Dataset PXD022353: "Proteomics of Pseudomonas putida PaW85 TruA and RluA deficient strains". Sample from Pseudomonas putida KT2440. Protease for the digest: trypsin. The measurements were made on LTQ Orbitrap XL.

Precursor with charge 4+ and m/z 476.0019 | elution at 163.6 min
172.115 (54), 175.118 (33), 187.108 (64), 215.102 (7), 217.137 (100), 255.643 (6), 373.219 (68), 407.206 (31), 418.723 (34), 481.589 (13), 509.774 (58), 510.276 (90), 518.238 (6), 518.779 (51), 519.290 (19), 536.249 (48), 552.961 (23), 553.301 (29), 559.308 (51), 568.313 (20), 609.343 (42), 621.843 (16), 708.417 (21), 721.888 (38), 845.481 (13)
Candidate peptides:
* MLDVAEHFLHVVHPTR	0.99
Share of listed intensity explained: 57%; Backbone bonds with an ion: 9 of 15; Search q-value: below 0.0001; Protein's organism: Pseudomonas putida; Neutral mass: 1899.978 Da
Fragment matches: 175.118 y1 +R; 373.219 y3 +PT; 510.276 y4 +H; 255.643 y4++; 609.343 y5 +V; 708.417 y6 +V; 845.481 y7 +H; 621.843 y10++ +HFL; 721.888 y12++ +AE; 481.589 y12+++; 552.961 y14+++ +DV; 217.137 a2; 187.108 int DV-CO; 215.102 int DV